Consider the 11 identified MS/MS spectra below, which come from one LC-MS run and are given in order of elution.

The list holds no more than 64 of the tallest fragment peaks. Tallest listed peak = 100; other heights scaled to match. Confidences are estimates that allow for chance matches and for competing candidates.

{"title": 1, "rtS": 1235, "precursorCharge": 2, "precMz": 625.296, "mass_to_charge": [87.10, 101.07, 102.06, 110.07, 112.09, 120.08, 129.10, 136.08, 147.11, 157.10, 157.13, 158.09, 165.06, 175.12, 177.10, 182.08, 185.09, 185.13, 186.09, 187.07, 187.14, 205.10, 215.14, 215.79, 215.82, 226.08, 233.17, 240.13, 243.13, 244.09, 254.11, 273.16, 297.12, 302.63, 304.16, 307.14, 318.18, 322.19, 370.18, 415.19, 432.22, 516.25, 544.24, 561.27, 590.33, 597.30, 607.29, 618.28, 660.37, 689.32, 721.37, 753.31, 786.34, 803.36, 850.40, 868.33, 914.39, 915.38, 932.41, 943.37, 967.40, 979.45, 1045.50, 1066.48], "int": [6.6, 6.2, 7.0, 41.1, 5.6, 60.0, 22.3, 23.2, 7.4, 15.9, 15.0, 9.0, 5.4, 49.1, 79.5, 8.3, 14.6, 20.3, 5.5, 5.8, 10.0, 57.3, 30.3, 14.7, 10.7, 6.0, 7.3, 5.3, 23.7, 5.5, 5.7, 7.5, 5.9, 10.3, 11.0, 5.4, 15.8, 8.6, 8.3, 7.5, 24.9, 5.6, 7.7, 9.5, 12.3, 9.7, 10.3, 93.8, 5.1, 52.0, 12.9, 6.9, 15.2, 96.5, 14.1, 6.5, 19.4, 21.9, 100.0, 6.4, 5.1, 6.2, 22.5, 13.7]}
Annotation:
  175.12 y1+ +R
  304.16 y2+ +E
  432.22 y3+ +Q
  618.28 y5+ +GE
  803.36 y7+ +NA
  932.41 y8+ +E
  1045.50 y9+ +I
  205.10 b2+ +GF
  318.18 b3+ +I
  561.27 b5+ +EN
  689.32 b7+ +AG
  158.09 y1-NH3+
  415.19 y3-NH3+
  786.34 y7-NH3+
  914.39 y8-H2O+
  915.38 y8-NH3+
  544.24 b5-NH3+
  177.10 a2+
  186.09 int(NA)
  187.07 int(GE)
  215.14 int(IE-CO)
  226.08 int(EN-H2O)
  243.13 int(IE)
  244.09 int(EN)
  101.07 Q immonium
  102.06 E immonium
  112.09 R-NH3 immonium
  120.08 F immonium
Proposed sequence: GFIENAGEQER
How sure: almost certain, 99%

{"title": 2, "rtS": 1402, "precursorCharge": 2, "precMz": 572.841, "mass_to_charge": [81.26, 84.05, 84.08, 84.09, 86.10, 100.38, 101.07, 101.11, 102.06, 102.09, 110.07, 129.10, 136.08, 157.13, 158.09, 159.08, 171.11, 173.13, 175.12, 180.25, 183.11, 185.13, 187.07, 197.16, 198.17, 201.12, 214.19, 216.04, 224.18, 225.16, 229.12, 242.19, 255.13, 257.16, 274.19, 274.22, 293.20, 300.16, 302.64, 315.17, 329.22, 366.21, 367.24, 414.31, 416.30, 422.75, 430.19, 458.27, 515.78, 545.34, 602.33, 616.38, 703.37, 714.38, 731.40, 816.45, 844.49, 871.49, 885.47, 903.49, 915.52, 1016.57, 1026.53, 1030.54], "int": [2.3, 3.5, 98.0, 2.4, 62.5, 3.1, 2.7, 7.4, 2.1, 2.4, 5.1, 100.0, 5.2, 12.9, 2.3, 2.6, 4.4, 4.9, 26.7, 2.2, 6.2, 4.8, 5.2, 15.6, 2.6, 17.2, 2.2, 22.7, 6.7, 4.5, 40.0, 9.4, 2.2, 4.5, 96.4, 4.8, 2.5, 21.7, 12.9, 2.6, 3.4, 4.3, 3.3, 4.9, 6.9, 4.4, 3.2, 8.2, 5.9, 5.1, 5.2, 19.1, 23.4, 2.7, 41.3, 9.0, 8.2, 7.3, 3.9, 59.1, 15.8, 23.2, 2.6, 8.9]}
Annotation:
  175.12 y1+ +R
  274.19 y2+ +V
  602.33 y5+ +NVD
  703.37 y6+ +T
  816.45 y7+ +I
  903.49 y8+ +S
  1016.57 y9+ +L
  242.19 b2+ +KL
  329.22 b3+ +S
  871.49 b8+
  158.09 y1-NH3+
  257.16 y2-NH3+
  224.18 b2-H2O+
  225.16 b2-NH3+
  101.11 a1+
  214.19 a2+
  315.17 int(TNV)
  430.19 int(TNVD)
  84.08 K-NH3 immonium
  86.10 L/I immonium
Proposed sequence: KLSITNVDVR
How sure: almost certain, 99%
Probably co-isolated: IDAIDAEKLR, charge 2, m/z 572.32; its peaks: b2+ 229.12, b3+ 300.16, y3+ 416.30, y4+ 545.34, y5+ 616.38, y6+ 731.40, y7+ 844.49, y8+ 915.52, y9+ 1030.54

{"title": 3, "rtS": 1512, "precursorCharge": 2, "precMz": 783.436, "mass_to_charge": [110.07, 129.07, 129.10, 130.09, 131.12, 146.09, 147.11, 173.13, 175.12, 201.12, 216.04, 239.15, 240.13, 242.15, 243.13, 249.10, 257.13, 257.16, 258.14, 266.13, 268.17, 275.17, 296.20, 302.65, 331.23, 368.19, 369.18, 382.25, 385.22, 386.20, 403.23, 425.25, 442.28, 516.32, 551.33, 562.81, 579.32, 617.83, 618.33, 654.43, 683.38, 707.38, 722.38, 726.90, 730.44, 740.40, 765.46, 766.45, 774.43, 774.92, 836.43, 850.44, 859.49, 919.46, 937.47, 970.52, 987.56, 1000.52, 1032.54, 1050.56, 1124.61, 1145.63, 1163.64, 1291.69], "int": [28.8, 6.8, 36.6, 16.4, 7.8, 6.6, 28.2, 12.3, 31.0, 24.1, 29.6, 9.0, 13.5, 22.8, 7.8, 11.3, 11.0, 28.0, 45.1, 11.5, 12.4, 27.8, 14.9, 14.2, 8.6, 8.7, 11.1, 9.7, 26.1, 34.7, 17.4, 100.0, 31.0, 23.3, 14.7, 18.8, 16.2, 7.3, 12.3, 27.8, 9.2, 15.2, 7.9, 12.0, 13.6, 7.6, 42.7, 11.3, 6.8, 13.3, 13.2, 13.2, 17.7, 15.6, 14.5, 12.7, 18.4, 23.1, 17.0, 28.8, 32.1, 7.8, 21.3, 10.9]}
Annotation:
  147.11 y1+ +K
  275.17 y2+ +Q
  403.23 y3+ +Q
  516.32 y4+ +L
  730.44 y6+ +TL
  859.49 y7+ +E
  987.56 y8+ +Q
  1124.61 y9+ +H
  562.81 y9++
  683.38 y11++ +LQ
  726.90 y12++ +S
  201.12 b2+ +LS
  579.32 b5+ +LQH
  707.38 b6+ +Q
  836.43 b7+ +E
  937.47 b8+ +T
  1050.56 b9+ +L
  1163.64 b10+ +L
  1291.69 b11+ +Q
  129.10 y1-H2O+
  130.09 y1-NH3+
  257.16 y2-H2O+
  258.14 y2-NH3+
  385.22 y3-H2O+
  386.20 y3-NH3+
  970.52 y8-NH3+
  617.83 y10-H2O++
  618.33 y10-NH3++
  296.20 b3-H2O+
  919.46 b8-H2O+
  1032.54 b9-H2O+
  1145.63 b10-H2O+
  173.13 a2+
  551.33 a5+
  774.43 parent-H2O++
  774.92 parent-NH3++
  242.15 int(LQ)
  257.13 int(QQ)
  266.13 int(QH)
  110.07 H immonium
Proposed sequence: LSLQHQETLLQQK
How sure: almost certain, 99%

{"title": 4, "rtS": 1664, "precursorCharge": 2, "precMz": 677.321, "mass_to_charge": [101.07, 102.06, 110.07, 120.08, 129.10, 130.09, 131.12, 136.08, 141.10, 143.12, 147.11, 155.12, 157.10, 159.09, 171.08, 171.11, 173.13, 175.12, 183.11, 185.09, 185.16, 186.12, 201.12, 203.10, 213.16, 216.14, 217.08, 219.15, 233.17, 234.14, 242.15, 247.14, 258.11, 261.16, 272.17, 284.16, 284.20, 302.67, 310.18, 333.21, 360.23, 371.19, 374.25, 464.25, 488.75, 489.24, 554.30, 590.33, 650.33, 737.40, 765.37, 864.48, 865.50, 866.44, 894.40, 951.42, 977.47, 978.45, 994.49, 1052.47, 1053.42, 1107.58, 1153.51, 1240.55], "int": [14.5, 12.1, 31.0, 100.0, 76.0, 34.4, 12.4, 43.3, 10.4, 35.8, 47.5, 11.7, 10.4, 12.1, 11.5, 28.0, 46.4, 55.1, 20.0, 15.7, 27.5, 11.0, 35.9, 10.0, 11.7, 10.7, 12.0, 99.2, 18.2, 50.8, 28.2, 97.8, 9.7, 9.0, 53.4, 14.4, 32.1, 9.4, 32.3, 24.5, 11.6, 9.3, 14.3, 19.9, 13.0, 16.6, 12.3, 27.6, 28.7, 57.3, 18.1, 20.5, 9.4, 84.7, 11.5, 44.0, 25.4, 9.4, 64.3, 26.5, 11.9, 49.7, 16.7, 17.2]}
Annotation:
  147.11 y1+ +K
  234.14 y2+ +S
  333.21 y3+ +V
  464.25 y4+ +M
  650.33 y5+ +W
  765.37 y6+ +D
  894.40 y7+ +E
  951.42 y8+ +G
  1052.47 y9+ +T
  1153.51 y10+ +T
  1240.55 y11+ +S
  201.12 b2+ +IS
  129.10 y1-H2O+
  130.09 y1-NH3+
  216.14 y2-H2O+
  183.11 b2-H2O+
  284.16 b3-H2O+
  173.13 a2+
  102.06 E immonium
  159.09 W immonium
Proposed sequence: ISTTGEDWMVSK
How sure: almost certain, 99%

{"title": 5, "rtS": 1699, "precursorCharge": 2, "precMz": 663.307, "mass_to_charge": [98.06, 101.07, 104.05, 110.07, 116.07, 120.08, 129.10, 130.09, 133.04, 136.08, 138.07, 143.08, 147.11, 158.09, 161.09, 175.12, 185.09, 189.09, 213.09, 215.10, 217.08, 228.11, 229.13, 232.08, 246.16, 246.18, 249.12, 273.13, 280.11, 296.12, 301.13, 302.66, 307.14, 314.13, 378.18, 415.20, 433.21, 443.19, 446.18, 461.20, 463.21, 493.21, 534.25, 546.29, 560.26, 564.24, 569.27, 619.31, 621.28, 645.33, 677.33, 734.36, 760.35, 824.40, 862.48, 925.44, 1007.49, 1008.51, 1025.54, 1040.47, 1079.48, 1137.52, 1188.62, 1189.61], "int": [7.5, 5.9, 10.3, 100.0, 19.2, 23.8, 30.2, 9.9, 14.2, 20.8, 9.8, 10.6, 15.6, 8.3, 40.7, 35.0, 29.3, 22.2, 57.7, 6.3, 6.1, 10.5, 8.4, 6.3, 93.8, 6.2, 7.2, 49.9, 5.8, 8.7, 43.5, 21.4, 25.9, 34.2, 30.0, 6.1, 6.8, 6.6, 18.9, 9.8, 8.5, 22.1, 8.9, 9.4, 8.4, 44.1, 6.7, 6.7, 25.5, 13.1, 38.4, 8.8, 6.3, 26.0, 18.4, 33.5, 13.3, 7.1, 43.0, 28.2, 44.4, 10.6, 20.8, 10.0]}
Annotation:
  147.11 y1+ +K
  307.14 y2+ +C(+57.02)
  378.18 y3+ +A
  493.21 y4+ +D
  564.24 y5+ +A
  677.33 y6+ +L
  824.40 y7+ +F
  925.44 y8+ +T
  1040.47 y9+ +D
  1137.52 y10+ +P
  569.27 y10++
  189.09 b2+ +TS
  129.10 y1-H2O+
  130.09 y1-NH3+
  560.26 y10-H2O++
  161.09 a2+
  296.12 int(PDT-H2O)
  314.13 int(PDT)
  461.20 int(PDTF)
  120.08 F immonium
  133.04 C(cam) immonium
Proposed sequence: TSPDTFLADAC(+57.02)K
How sure: almost certain, 99%

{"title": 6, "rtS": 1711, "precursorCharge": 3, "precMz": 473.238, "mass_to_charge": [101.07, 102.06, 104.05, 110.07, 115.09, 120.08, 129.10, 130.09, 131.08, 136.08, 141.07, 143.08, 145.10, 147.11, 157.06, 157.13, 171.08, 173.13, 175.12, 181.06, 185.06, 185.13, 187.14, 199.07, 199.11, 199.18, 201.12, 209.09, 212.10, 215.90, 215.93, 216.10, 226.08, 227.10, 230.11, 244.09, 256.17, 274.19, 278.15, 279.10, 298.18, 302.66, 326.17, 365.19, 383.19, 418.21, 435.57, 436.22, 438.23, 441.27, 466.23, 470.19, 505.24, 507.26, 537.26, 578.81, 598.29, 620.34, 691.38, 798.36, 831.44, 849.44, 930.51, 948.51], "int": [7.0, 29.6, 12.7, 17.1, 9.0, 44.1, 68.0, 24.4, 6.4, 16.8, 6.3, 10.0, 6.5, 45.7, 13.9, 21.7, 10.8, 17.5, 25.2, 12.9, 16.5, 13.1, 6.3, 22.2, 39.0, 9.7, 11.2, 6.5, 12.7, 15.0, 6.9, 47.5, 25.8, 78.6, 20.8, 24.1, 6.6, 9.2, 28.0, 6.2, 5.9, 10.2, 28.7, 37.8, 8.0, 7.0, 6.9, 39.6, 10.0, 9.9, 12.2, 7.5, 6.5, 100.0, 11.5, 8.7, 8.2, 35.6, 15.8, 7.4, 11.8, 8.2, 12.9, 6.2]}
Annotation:
  147.11 y1+ +K
  278.15 y2+ +M
  365.19 y3+ +S
  436.22 y4+ +A
  507.26 y5+ +A
  620.34 y6+ +I
  691.38 y7+ +A
  948.51 y10+ +VGT
  244.09 b2+ +NE
  470.19 b4+ +PE
  798.36 b8+
  129.10 y1-H2O+
  130.09 y1-NH3+
  418.21 y4-H2O+
  831.44 y9-H2O+
  930.51 y10-H2O+
  578.81 y12-H2O++
  226.08 b2-H2O+
  216.10 a2+
  115.09 int(AA-CO)
  143.08 int(AA)
  157.13 int(AI-CO)
  185.13 int(AI)
  199.11 int(EP-CO)
  209.09 int(EP-H2O)
  212.10 int(GTA-H2O)
  227.10 int(EP)
  230.11 int(GTA)
  256.17 int(AIA)
  326.17 int(PEV)
  383.19 int(PEVG)
  102.06 E immonium
  104.05 M immonium
Proposed sequence: NEPEVGTAIAASMK
How sure: almost certain, 99%

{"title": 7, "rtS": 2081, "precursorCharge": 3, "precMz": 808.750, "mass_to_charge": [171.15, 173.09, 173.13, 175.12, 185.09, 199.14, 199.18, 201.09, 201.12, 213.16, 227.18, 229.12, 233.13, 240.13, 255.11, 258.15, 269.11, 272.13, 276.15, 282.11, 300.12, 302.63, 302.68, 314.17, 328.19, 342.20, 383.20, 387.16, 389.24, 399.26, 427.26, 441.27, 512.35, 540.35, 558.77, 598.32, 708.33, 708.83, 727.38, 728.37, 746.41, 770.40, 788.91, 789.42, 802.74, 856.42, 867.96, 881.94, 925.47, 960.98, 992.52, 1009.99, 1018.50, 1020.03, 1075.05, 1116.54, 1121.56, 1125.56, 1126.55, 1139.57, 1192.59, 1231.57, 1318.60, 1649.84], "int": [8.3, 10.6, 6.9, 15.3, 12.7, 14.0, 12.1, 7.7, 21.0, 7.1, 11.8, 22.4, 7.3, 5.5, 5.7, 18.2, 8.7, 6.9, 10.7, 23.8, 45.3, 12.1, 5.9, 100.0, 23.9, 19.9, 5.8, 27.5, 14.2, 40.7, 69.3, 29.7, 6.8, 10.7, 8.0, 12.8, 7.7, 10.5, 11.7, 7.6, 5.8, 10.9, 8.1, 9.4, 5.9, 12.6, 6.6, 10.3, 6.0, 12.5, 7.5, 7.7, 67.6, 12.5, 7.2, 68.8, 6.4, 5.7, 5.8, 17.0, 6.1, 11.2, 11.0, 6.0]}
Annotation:
  276.15 y2+ +EK
  389.24 y3+ +L
  1018.50 y9+
  770.40 y20+++
  272.13 b2+ +DR
  387.16 b3+ +D
  598.32 b10++
  788.91 b14++
  881.94 b15++ +W
  925.47 b16++ +S
  960.98 b17++ +A
  1075.05 b19++ +DL
  1139.57 b20++ +E
  258.15 y2-H2O+
  255.11 b2-NH3+
  1009.99 b18-NH3++
  802.74 parent-H2O+++
  789.42 b14++ isotope
Proposed sequence: DRDPLTNNLRPNIGWSADLEK
How sure: almost certain, 99%

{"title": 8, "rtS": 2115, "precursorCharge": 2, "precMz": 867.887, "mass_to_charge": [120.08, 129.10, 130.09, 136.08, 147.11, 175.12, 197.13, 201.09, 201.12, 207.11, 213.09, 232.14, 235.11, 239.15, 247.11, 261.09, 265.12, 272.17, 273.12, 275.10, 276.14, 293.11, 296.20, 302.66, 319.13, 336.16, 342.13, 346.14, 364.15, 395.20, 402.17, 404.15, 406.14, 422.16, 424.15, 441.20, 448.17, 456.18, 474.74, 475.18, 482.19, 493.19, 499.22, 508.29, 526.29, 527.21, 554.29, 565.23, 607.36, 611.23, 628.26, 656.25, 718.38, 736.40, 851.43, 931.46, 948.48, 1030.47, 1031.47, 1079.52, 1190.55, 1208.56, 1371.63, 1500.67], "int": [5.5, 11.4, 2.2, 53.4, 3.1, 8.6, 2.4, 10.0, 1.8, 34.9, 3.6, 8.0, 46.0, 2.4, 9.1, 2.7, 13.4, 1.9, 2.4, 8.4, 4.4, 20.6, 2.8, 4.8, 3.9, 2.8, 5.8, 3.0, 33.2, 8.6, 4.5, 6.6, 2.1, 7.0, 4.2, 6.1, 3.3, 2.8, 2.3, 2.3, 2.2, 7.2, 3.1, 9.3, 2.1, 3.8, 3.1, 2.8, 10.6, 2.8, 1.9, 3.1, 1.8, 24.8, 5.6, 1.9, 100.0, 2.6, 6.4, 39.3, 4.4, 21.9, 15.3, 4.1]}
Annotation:
  175.12 y1+ +R
  232.14 y2+ +G
  395.20 y3+ +Y
  508.29 y4+ +L
  607.36 y5+ +V
  736.40 y6+ +E
  851.43 y7+ +D
  948.48 y8+ +P
  474.74 y8++
  1079.52 y9+ +M
  1208.56 y10+ +E
  1371.63 y11+ +Y
  1500.67 y12+ +E
  235.11 b2+ +YA
  364.15 b3+ +E
  656.25 b5+ +YE
  718.38 y6-H2O+
  931.46 y8-NH3+
  1190.55 y10-H2O+
  346.14 b3-H2O+
  207.11 a2+
  336.16 a3+
  628.26 a5+
  201.09 int(AE)
  213.09 int(PD)
  261.09 int(EM)
  265.12 int(EY-CO)
  275.10 int(EY-H2O)
  293.11 int(EY)
  342.13 int(PDE)
  404.15 int(EYE-H2O)
  406.14 int(YEM-H2O)
  422.16 int(EYE)
  424.15 int(YEM)
  441.20 int(PDEV)
  493.19 int(AEYE)
  136.08 Y immonium
Proposed sequence: YAEYEMPDEVLYGR
How sure: almost certain, 99%

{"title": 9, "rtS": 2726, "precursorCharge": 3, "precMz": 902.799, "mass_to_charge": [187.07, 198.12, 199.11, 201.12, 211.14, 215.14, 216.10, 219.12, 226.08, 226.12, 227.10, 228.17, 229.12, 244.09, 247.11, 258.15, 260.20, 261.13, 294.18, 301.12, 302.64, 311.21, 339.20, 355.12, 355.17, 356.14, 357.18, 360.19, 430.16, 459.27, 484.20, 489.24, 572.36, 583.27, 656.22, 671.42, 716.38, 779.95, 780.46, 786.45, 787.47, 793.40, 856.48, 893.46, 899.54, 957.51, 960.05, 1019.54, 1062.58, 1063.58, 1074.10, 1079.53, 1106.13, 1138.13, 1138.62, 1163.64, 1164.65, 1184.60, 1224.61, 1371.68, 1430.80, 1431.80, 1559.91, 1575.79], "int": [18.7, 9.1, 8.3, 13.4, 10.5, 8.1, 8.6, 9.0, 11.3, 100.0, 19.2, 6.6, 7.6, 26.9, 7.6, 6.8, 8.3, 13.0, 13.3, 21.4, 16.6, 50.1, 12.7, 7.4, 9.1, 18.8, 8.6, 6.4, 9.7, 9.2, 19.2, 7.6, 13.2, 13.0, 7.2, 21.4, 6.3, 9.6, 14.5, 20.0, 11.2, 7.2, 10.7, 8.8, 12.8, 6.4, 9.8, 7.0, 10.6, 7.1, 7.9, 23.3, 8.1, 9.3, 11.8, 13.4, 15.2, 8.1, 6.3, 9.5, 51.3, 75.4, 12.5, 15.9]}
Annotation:
  260.20 y2+ +LK
  1575.79 y13+
  1079.53 y18++
  1184.60 y20++ +PL
  226.12 b3+ +GPA
  339.20 b4+ +I
  198.12 a3+
  311.21 a4+
  356.14 int(PEE)
  357.18 int(EQV)
  484.20 int(PEEQ)
  583.27 int(PEEQV)
Proposed sequence: GPAIPLPEEQVGFFMNDEKYAILK
How sure: highly likely, 90%

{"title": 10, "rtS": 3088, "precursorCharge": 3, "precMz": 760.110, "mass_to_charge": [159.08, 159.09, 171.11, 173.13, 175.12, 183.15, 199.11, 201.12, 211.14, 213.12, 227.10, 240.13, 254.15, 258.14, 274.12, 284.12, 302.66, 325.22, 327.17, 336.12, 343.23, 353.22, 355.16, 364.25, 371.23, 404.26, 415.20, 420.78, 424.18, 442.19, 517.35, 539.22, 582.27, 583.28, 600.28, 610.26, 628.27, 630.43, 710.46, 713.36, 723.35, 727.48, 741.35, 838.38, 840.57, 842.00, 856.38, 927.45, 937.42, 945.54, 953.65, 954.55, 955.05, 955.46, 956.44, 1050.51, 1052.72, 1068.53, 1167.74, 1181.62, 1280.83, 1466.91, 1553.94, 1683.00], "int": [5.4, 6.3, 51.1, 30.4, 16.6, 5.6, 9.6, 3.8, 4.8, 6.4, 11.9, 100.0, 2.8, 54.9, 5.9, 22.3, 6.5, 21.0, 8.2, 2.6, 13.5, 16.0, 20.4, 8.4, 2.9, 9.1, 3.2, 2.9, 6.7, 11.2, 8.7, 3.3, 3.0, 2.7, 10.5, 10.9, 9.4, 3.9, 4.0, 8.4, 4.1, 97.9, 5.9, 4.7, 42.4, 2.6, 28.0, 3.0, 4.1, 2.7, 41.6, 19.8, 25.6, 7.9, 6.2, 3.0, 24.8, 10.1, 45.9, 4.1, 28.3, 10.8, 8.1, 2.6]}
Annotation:
  175.12 y1+ +R
  404.26 y3+ +TK
  517.35 y4+ +I
  630.43 y5+ +I
  727.48 y6+ +P
  364.25 y6++
  840.57 y7+ +L
  420.78 y7++
  953.65 y8+ +I
  1052.72 y9+ +V
  1167.74 y10+ +D
  1280.83 y11+ +L
  1466.91 y12+ +W
  1553.94 y13+ +S
  954.55 y17++
  171.11 b2+ +VA
  258.14 b3+ +S
  371.23 b4+ +I
  710.46 y6-NH3+
  945.54 y17-H2O++
  240.13 b3-H2O+
  353.22 b4-H2O+
  343.23 a4+
  159.08 int(AS)
  173.13 int(SI-CO)
  183.15 int(IP-CO)
  199.11 int(PE-CO)
  201.12 int(SI)
  211.14 int(IP)
  227.10 int(PE)
  274.12 int(SW)
  284.12 int(PEG)
  355.16 int(PEGA)
  415.20 int(WLD)
  442.19 int(PEGAS)
  628.27 int(PEGASW)
  159.09 W immonium
  955.05 y17++ isotope
Proposed sequence: VASIPEGASWLDVILPIITKR
How sure: almost certain, 99%

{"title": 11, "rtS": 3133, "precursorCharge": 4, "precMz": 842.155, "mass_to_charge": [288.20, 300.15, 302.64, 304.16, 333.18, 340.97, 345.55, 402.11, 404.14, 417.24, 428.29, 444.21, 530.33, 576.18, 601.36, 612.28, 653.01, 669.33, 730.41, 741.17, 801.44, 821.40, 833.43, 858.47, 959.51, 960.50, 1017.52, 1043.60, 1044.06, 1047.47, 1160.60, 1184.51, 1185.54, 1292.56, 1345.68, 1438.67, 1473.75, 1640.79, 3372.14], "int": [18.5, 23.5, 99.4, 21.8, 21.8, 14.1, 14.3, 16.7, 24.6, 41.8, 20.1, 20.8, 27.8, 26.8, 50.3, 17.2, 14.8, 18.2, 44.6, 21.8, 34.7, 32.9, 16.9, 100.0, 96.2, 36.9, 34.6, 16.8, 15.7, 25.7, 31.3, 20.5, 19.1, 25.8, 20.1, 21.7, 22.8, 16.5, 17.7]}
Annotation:
  304.16 y2+ +ER
  417.24 y3+ +I
  530.33 y4+ +L
  601.36 y5+ +A
  730.41 y6+ +E
  801.44 y7+ +A
  858.47 y8+ +G
  959.51 y9+ +T
  1345.68 y13+
  444.21 b4+
  612.28 b5-H2O+
  300.15 int(DLA)
  404.14 int(SSND)
Proposed sequence: DLQSWMNTMNALVSSNDLATDVTGAEALIER
How sure: highly likely, 90%

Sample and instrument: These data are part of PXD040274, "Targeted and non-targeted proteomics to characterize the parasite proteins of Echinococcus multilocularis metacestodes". Sample from Echinococcus multilocularis. Sample details: material: metacestode vesicle tissue; method: nanoLC C18, Q Exactive, data-dependent label-free. Protease: trypsin. Dissociation method: HCD.